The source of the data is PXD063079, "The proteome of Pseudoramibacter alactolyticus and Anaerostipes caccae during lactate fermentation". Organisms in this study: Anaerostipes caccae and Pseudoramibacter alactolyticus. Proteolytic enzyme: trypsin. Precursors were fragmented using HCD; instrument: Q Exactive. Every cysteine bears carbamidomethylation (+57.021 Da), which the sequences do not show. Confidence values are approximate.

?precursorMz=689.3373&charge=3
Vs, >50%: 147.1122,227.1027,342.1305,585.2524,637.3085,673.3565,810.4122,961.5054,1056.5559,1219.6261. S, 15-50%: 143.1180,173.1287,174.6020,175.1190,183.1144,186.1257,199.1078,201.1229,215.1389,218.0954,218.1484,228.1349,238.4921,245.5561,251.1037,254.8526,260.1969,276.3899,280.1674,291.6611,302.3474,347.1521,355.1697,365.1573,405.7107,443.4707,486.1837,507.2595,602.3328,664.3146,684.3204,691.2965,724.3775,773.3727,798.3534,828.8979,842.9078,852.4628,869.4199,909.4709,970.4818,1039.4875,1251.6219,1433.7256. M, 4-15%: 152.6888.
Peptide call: GVPEDSYVYFVHSYYLK
Est. probability: 99%
Other possibilities: none
PTMs: none | Elemental formula: C100H136N20O28 | Error: +3.3 ppm | Matched intensity: 39% | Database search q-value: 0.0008 | Taxon: Anaerostipes caccae
Peaks accounted for:
mz,ion
810.41,y6
1219.63,y9
1056.56,y8
637.31,y15^3
585.25,b6
342.13,internal PED
147.11,y1
673.36,y5
691.30,internal PEDSYV
909.47,y7
405.71,y6^2
260.20,y2